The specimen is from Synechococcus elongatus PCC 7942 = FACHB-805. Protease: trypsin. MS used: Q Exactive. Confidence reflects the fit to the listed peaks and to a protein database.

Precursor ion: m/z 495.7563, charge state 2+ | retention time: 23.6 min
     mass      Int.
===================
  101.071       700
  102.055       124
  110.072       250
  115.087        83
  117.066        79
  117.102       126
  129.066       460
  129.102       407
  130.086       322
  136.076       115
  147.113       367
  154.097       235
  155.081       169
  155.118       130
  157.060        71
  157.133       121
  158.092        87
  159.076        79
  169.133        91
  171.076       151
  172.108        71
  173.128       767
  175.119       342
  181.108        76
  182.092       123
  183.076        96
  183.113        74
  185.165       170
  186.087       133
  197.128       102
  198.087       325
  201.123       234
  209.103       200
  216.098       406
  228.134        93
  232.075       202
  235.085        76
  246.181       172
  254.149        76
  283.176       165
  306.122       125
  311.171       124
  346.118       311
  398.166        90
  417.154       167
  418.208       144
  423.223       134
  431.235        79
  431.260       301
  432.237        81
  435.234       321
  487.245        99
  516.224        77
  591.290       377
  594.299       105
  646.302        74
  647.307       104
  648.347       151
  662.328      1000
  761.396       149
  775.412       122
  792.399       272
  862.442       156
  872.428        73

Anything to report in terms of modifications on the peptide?
Yes: carbamidomethylation on C6.

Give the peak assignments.
147.11 (y1); 246.18 (y2); 431.26 (y4); 591.29 (y5); 662.33 (y6); 775.41 (y7); 862.44 (y8); 129.07 (b2); 216.10 (b3); 129.10 (y1-H2O); 130.09 (y1-NH3); 198.09 (b3-H2O); 311.17 (b4-H2O); 101.07 (a2); 487.25 (p-NH3++); 346.12 (internal-C[Carbamidomethyl]GQ); 417.15 (internal-AC[Carbamidomethyl]GQ)

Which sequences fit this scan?
  GASLAC[Carbamidomethyl]GQVK [0.99]

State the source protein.
Rieske domain-containing protein (Synpcc7942_2036, Q31LK3), residues 57 to 66; the same sequence is also encoded elsewhere (other genes: 1).

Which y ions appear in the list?
y1, y2, y4, y5, y6, y7 and y8.

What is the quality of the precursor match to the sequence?
m/z (calc) = 495.7555; error = +1.6 ppm.